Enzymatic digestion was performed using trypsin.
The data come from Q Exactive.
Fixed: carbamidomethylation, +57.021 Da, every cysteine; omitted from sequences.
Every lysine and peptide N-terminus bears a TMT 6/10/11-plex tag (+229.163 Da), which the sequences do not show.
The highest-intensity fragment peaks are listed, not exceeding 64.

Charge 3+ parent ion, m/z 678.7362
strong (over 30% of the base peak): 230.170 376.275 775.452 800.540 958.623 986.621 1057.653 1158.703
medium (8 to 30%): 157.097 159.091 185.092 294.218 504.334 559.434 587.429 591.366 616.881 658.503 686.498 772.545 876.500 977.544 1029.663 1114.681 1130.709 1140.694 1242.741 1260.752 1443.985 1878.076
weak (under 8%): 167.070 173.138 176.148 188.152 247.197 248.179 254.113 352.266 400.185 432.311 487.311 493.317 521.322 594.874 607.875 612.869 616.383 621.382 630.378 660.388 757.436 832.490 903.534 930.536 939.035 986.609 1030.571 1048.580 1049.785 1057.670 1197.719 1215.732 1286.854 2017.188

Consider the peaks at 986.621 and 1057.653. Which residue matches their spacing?
A gap of 71.032 fits alanine (A), residue mass 71.037.

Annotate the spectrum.
y(5)	775.452
b(3)	800.540
a(4)	958.623
whole tag	230.170
b(4)	986.621
b(5)	1057.653
y(1)	376.275
b(6)	1158.703
y(3)	591.366
a(5)	1029.663
b(6)-H2O	1140.694
y(2)	504.334
b(1)	587.429
a(1)	559.434
a(2)	658.503
b(2)	686.498
int. PS-CO	157.097
Imm-W	159.091
y(6)	876.500
y(7)	977.544
a(3)	772.545
a(6)	1130.709
b(1)++	294.218
int. PS	185.092
y(8)	1048.580
y(5)-H2O	757.436
b(7)++	630.378
y(2)-NH3	487.311
y(8)-H2O	1030.571
y(4)-H2O	660.388
int. PSSQ	400.185

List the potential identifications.
KVNWATTPSSQK
Probability: 99%